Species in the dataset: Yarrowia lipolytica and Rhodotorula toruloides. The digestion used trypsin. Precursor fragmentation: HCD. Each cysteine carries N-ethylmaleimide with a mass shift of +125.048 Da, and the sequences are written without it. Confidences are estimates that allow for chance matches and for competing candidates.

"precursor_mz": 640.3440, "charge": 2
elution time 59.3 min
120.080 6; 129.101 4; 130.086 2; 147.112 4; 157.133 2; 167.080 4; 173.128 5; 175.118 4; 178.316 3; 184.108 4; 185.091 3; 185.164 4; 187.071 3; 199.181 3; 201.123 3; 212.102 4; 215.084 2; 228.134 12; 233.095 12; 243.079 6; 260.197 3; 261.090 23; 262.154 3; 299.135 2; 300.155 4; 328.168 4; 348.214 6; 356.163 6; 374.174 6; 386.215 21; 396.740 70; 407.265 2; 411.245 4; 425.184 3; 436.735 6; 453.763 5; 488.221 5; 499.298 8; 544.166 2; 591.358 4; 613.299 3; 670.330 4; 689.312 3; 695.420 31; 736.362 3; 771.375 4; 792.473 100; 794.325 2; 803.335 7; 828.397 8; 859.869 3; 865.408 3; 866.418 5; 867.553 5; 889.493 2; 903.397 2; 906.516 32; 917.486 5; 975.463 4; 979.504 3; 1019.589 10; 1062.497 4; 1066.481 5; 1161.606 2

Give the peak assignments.
175.118 y1, 386.215 y4, 499.298 y5, 695.420 y7, 348.214 y7^2, 792.473 y8, 396.740 y8^2, 906.516 y9, 453.763 y9^2, 261.090 b2, 374.174 b3, 488.221 b4, 889.493 y9-NH3, 243.079 b2-H2O, 356.163 b3-H2O, 233.095 a2, 184.108 internal NP-CO, 212.102 internal NP, 228.134 internal IN, 407.265 internal PPVL

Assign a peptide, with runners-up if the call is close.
{"EMINPPVLPGGR": 0.99}
Looks chimeric with: LSICGEESFGTGSDHVR [z=3] - 201.123 b2, 411.245 y3, 670.330 y6, 771.375 y7, 828.397 y8, 975.463 y9, 1062.497 y10